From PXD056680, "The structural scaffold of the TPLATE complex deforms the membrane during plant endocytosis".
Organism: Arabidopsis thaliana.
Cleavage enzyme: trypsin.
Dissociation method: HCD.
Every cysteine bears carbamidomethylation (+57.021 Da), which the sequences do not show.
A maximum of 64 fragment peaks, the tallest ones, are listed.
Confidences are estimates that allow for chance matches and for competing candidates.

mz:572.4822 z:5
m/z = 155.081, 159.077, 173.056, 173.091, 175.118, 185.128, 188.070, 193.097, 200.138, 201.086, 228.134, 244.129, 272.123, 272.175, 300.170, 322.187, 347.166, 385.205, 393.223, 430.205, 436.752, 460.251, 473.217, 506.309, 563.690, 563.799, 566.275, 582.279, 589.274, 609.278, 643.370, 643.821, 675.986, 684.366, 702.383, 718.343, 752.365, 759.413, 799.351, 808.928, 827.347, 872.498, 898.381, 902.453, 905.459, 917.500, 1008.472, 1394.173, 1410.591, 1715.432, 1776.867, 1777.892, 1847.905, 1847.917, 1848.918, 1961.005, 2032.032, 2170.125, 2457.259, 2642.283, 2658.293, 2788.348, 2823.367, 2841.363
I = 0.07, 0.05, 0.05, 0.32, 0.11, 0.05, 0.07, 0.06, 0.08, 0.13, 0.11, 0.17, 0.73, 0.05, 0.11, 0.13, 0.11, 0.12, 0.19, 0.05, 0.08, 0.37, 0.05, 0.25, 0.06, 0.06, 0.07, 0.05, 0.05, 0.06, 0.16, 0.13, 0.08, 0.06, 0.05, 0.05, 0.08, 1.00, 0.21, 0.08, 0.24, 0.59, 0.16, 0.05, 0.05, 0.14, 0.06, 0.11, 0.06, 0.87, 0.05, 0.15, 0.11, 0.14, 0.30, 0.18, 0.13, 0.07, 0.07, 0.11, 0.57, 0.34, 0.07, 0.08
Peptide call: AESDRMHALACICRTALCVHLFAR
Match probability: 99%
Chemical formula: C119H196N40O34S4; Calculated mass: 2857.3720 Da; Explained intensity: 34%; Bonds covered: 12 of 23
Assigned peaks: 173.091 [a2], 175.118 [y1], 201.086 [b2], 322.187 [y5^2], 393.223 [y3], 506.309 [y4], 643.370 [y5], 799.351 [a7], 808.928 [y13^2], 827.347 [b7], 898.381 [b8], 902.453 [y7], 1394.173 [y23^2], 1776.867 [y14], 1847.917 [y15], 1848.918 [y15 iso1], 1961.005 [y16], 2032.032 [y17], 2658.293 [y22]